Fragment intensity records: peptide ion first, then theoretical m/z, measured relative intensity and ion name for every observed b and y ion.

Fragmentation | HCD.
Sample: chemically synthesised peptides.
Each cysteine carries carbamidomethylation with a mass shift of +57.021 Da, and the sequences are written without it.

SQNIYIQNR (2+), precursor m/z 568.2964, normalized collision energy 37
* 175.119	21 y1
* 216.098	62 b2
* 289.162	7 y2
* 330.141	28 b3
* 417.220	22 y3
* 443.225	4 b4
* 530.305	34 y4
* 693.368	100 y5
* 806.452	29 y6
* 920.495	75 y7

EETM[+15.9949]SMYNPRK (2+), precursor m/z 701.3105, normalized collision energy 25
* 147.113	5 y1
* 259.092	18 b2
* 303.214	3 y2
* 360.140	5 b3
* 400.267	69 y3
* 507.176	4 b4
* 514.310	41 y4
* 521.744	18 y8^2+
* 572.268	100 y9^2+
* 594.208	4 b5
* 636.789	20 y10^2+
* 677.373	49 y5
* 808.413	28 y6
* 895.445	63 y7
* 1042.481	15 y8
* 1143.529	15 y9

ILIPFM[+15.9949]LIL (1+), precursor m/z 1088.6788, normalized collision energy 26
* 227.175	4 b2
* 340.259	2 b3
* 584.381	2 b5
* 731.416	58 b6
* 749.427	100 y6
* 844.500	50 b7
* 862.511	27 y7
* 957.584	18 b8

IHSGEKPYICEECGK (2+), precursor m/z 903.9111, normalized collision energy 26
* 204.134	14 y2
* 251.150	61 b2
* 338.182	20 b3
* 364.165	24 y3
* 493.208	20 y4
* 524.246	29 b5
* 652.341	54 b6
* 778.840	78 y13^2+
* 782.281	28 y6
* 830.858	9 b14^2+
* 847.369	56 y14^2+
* 912.457	9 b8
* 1025.542	22 b9
* 1155.481	100 y9
* 1283.576	14 y10
* 1314.615	13 b11
* 1443.657	11 b12
* 1469.640	18 y12
* 1556.672	58 y13
* 1603.688	11 b13

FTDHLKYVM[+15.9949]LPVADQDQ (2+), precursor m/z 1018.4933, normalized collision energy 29
* 147.076	17 y1
* 262.103	34 y2
* 390.162	21 y3
* 501.209	18 b4
* 502.764	1 b8^2+
* 505.189	18 y4
* 576.226	27 y5
* 614.293	41 b5
* 632.823	19 b10^2+
* 675.294	4 y6
* 681.350	15 b11^2+
* 730.884	20 b12^2+
* 742.388	18 b6
* 766.403	12 b13^2+
* 772.347	100 y7
* 823.916	26 b14^2+
* 836.922	4 y14^2+
* 885.431	20 y8
* 887.945	14 b15^2+
* 894.435	3 y15^2+
* 905.452	19 b7
* 944.959	2 y16^2+
* 945.459	29 b16^2+
* 1004.520	35 b8
* 1032.467	5 y9
* 1131.535	2 y10
* 1151.555	28 b9
* 1264.639	78 b10
* 1294.598	2 y11
* 1361.692	5 b11
* 1422.693	6 y12
* 1460.761	28 b12
* 1531.798	17 b13
* 1646.825	10 b14
* 1774.883	3 b15
* 1889.910	2 b16

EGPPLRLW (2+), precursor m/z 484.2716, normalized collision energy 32
* 187.071	3 b2
* 205.097	11 y1
* 318.181	4 y2
* 342.713	13 y5^2+
* 391.240	44 y6^2+
* 474.282	16 y3
* 587.366	18 y4
* 650.362	2 b6
* 684.419	100 y5
* 781.472	10 y6
* 838.493	2 y7

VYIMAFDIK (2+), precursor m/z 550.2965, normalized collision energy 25
* 147.113	2 y1
* 260.197	9 y2
* 263.139	68 b2
* 375.224	3 y3
* 376.223	14 b3
* 419.231	8 y7^2+
* 500.762	3 y8^2+
* 522.292	6 y4
* 593.329	21 y5
* 724.370	56 y6
* 725.369	15 b6
* 837.454	100 y7
* 1000.517	16 y8

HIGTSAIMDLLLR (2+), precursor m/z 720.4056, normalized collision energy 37
* 175.119	20 y1
* 251.150	47 b2
* 288.203	4 y2
* 308.172	2 b3
* 401.287	3 y3
* 409.219	1 b4
* 514.371	39 y4
* 567.289	2 b6
* 629.398	5 y5
* 680.373	2 b7
* 760.439	8 y6
* 873.523	7 y7
* 926.440	2 b9
* 944.560	7 y8
* 1031.592	13 y9
* 1039.524	1 b10
* 1132.639	9 y10
* 1189.661	100 y11
* 1302.745	26 y12

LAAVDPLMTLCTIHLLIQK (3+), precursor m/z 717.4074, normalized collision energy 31
* 147.113	5 y1
* 185.128	63 b2
* 256.166	50 b3
* 275.171	14 y2
* 355.234	5 b4
* 388.255	11 y3
* 470.261	8 b5
* 501.340	10 y4
* 563.326	3 y9^2+
* 614.424	8 y5
* 619.868	3 y10^2+
* 670.392	11 y11^2+
* 735.912	25 y12^2+
* 751.482	15 y6
* 792.454	8 y13^2+
* 840.981	100 y14^2+
* 864.567	4 y7
* 898.494	48 y15^2+
* 912.486	3 b9
* 948.028	14 y16^2+
* 965.614	11 y8
* 983.547	22 y17^2+
* 1019.065	10 y18^2+
* 1125.645	28 y9
* 1238.729	15 y10
* 1339.777	25 y11
* 1470.817	13 y12
* 1680.954	1 y14

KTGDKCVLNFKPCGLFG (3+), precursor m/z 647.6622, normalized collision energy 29
* 223.108	100 y2
* 230.150	3 b2
* 287.171	1 b3
* 336.192	2 y3
* 345.666	4 b6^2+
* 395.200	9 b7^2+
* 402.198	12 b4
* 451.742	13 b8^2+
* 508.763	4 b9^2+
* 530.293	6 b5
* 582.298	7 b10^2+
* 646.345	6 b11^2+
* 650.297	22 y6
* 690.324	4 b6
* 694.871	2 b12^2+
* 770.394	3 y13^2+
* 774.887	4 b13^2+
* 778.392	11 y7
* 789.392	15 b7
* 803.397	24 b14^2+
* 856.418	9 y15^2+
* 859.939	97 b15^2+
* 902.476	10 b8
* 906.942	14 y16^2+
* 925.460	8 y8
* 1016.519	5 b9
* 1039.503	17 y9
* 1152.587	6 y10
* 1163.588	9 b10
* 1251.655	1 y11
* 1291.683	2 b11